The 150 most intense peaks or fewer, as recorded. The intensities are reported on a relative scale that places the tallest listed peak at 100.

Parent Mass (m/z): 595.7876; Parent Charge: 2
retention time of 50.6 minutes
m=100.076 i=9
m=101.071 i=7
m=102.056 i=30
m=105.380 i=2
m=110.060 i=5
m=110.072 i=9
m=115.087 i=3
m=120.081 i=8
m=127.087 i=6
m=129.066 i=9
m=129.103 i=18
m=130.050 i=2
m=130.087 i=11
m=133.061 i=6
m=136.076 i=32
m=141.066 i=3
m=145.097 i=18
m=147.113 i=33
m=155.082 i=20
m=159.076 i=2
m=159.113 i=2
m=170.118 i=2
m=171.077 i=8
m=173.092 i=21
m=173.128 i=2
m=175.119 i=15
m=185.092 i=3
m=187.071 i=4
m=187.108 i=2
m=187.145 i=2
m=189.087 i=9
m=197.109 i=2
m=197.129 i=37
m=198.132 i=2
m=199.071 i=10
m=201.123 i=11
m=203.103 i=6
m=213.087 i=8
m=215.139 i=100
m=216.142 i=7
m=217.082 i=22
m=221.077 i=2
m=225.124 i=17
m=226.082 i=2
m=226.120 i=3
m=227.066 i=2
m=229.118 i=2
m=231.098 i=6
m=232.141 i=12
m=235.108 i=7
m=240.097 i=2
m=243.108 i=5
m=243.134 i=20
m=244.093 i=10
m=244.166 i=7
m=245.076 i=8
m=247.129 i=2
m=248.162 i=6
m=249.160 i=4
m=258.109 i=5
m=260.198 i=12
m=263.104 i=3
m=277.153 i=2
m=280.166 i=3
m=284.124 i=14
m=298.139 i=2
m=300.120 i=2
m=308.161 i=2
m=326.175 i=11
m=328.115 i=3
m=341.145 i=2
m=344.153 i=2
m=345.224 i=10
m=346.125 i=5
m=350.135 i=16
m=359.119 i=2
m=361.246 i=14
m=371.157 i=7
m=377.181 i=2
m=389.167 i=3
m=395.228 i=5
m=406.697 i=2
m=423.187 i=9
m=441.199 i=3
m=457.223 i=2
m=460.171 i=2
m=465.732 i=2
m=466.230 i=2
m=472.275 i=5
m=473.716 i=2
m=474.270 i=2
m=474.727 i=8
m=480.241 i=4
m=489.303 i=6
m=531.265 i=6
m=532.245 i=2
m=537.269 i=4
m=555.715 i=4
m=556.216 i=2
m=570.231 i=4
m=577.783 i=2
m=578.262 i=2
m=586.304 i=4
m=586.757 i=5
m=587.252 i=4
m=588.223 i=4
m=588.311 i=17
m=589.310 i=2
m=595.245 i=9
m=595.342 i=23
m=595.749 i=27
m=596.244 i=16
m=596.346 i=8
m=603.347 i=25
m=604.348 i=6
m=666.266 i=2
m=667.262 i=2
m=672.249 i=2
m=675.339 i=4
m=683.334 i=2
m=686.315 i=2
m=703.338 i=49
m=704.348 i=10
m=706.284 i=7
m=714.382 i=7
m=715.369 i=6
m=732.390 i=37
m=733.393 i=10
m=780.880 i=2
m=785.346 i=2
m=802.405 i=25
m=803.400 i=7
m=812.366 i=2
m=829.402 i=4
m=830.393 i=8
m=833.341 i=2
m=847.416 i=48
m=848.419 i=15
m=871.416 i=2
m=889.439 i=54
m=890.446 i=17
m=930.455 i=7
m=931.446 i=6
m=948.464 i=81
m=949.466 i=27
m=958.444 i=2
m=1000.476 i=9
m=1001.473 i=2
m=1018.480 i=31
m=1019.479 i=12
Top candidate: ATESVDNELGR
Assignment confidence: very strong
Could also be: none found
Chemical formula: C47H79N15O21 | Intensity explained: 26% | Cleavages seen: 9 of 10 | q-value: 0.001 | Observed mass: 1189.561 Da | Stretches of unproven order: A1-T2
Ion assignments:
889.439 y8
703.338 y6
1018.480 y9
102.056 immonium E
802.405 y7
173.092 b2
155.082 b2-H2O
145.097 a2
890.446 y8 isotope
588.311 y5
175.119 y1
284.124 b3-H2O
232.141 y2
1019.479 y9 isotope
704.348 y6 isotope
345.224 y3
1000.476 y9-H2O
371.157 b4-H2O
389.167 b4
474.270 y4
589.310 y5 isotope
1001.473 y9-H2O isotope
359.119 internal DNE
686.315 y6-NH3

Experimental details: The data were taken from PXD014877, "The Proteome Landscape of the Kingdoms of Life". Protease used: trypsin. These are HCD spectra acquired on Q Exactive.